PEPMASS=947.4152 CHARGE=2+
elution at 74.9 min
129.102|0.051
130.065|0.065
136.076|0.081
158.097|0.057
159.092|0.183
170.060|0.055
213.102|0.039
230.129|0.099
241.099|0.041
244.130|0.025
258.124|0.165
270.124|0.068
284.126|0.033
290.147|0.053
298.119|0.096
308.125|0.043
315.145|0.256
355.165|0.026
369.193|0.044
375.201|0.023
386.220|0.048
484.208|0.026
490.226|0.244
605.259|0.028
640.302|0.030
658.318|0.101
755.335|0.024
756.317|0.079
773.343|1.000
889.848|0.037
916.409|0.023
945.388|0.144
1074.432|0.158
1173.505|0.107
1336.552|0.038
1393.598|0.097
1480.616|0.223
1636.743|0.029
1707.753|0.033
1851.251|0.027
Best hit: WAGVSGYVEGDPADAERD
Chance of being right: 99%
Calculated mass: 1892.8177 Da
Share of listed intensity explained: 80%
Bond coverage: 13 of 17
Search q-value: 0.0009
Measured neutral mass: 1892.816 Da
Stretches of unproven order: G10-D11, P12-A13, A15-E16, R17-D18
Peak annotations:
imm. Y	136.076
imm. W	159.092
a2	230.129
internal GVS	244.130
b2	258.124
internal DPA	284.126
y2	290.147
internal SGY	308.125
b3	315.145
internal PADA	355.165
internal PADAE	484.208
y4	490.226
y5	605.259
internal PADAER	640.302
y7-H2O	755.335
y7-NH3	756.317
y7	773.343
y9	945.388
y10	1074.432
y11	1173.505
y12	1336.552
y13	1393.598
y14	1480.616
y17	1707.753

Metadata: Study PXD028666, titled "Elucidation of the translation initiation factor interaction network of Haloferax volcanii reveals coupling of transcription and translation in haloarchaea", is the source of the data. Organism: Haloferax volcanii. Conditions of this sample: material: cytoplasmic extract, nickel affinity eluate; extract: His6-tag co-affinity isolation, tryptic digest. Peptides were produced with trypsin as the protease. Run on LTQ Orbitrap Velos, fragmented with HCD.